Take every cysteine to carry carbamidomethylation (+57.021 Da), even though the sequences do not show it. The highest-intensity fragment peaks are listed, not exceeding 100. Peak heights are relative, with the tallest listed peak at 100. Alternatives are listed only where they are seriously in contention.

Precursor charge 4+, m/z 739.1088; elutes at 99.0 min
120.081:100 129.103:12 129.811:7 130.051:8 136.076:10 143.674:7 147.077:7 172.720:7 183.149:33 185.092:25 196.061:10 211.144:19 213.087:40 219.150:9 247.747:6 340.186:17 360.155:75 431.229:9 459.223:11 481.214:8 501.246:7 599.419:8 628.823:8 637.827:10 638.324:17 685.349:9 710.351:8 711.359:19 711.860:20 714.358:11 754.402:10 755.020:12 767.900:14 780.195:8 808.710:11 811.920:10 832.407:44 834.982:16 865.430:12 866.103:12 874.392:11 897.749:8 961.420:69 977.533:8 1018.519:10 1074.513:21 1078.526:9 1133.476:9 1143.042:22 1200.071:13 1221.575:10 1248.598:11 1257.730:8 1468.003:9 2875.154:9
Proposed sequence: DPFVPIEVGRYSDKEFISCVNYYR
ID confidence: 0.90
Molecular formula: C135H197N33O40S
Precursor mass error: -1.9 ppm
Intensity explained: 63%
Backbone bonds with an ion: 12 of 23
Observed mass: 2952.406 Da
Order taken from the database: P5-I6, V8-E15, V20-N21, Y22-R24
Fragment assignments:
501.246: y(3)
714.358: y(5)
874.392: y(6)
961.420: y(7)
481.214: y(7)^2
1074.513: y(8)
1221.575: y(9)
1078.526: y(17)^2
1143.042: y(18)^2
832.407: y(20)^3
865.430: y(21)^3
710.351: y(23)^4
213.087: b(2)
360.155: b(3)
459.223: b(4)
628.823: b(11)-NH3^2
185.092: a(2)
431.229: a(4)
183.149: PI-CO internal
211.144: PI internal
340.186: PIE internal
120.081: immonium F
136.076: immonium Y

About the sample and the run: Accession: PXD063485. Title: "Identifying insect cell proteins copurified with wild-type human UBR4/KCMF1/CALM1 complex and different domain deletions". The sample comes from Trichoplusia ni. Protease: Asp-N. The instrument was Orbitrap Exploris 480, and the fragmentation method was HCD.